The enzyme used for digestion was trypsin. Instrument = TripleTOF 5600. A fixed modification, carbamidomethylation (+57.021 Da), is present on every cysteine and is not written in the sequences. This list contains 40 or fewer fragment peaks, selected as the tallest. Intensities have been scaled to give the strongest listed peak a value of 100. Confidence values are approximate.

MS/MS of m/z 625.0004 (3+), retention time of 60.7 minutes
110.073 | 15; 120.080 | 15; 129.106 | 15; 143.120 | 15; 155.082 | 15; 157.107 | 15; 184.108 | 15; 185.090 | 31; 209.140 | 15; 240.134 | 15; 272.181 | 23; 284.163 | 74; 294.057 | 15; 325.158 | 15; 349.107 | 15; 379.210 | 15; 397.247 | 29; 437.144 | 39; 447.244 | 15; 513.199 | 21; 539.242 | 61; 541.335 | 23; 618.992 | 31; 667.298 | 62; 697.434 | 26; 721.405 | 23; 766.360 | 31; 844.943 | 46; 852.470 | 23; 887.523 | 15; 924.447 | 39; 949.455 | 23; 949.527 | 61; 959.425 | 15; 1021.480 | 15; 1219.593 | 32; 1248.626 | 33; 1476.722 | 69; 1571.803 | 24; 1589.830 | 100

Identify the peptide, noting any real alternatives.
(+42.01)-AAVLTRPTPGTVQCFGR (90%)

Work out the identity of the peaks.
y3+ +FGR 379.210
y4+ +C 539.242
y5+ +Q 667.298
y6+ +V 766.360
y8+ +GT 924.447
y9+ +P 1021.480
y11+ +PT 1219.593
y13+ +TR 1476.722
y14+ +L 1589.830
y15++ +V 844.943
b2+ +(+42.01)-AA 185.090
b3+ +V 284.163
b4+ +L 397.247
y1-H2O+ 157.107
y14-H2O+ 1571.803
prec-H2O+++ 618.992
PG internal 155.082
imm. F 120.080

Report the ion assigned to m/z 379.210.
You are looking at y3+ at m/z 379.210, which corresponds to the last 3 residues (FGR), charge 1+.